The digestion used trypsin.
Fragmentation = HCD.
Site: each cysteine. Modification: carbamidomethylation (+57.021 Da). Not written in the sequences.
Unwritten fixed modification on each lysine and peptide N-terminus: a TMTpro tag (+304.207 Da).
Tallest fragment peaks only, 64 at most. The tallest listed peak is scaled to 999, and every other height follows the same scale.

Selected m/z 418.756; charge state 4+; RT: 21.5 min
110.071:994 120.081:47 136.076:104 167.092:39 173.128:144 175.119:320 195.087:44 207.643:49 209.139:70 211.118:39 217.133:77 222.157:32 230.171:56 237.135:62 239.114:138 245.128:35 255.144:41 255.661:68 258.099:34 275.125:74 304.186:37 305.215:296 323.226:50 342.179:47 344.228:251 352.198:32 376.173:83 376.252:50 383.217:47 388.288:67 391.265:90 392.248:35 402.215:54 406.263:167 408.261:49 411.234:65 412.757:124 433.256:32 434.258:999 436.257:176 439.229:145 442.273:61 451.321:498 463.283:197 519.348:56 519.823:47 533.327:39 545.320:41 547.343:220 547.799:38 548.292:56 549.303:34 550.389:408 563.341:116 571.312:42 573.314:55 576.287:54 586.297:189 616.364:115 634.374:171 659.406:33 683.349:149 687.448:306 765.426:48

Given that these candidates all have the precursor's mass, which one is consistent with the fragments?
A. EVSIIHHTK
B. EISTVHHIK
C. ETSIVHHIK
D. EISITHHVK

D; EISITHHVK. b and y ions matched to peaks: 3 for A, 6 for B, 2 for C and 11 for D.

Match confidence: 99%
Labelled peaks: 110.071 (H immonium); 209.139 (internal HV-CO); 211.118 (internal TH-CO); 237.135 (internal HV); 239.114 (internal TH); 275.125 (internal HH); 305.215 (whole tag); 344.228 (y3 2+); 352.198 (internal ITH); 376.173 (internal THH); 406.263 (a1); 412.757 (y4 2+); 434.258 (b1); 439.229 (internal SITH); 451.321 (y1); 463.283 (y5 2+); 519.348 (a2); 519.823 (y6 2+); 547.343 (b2); 550.389 (y2); 563.341 (y7 2+); 616.364 (b3-H2O); 634.374 (b3); 687.448 (y3)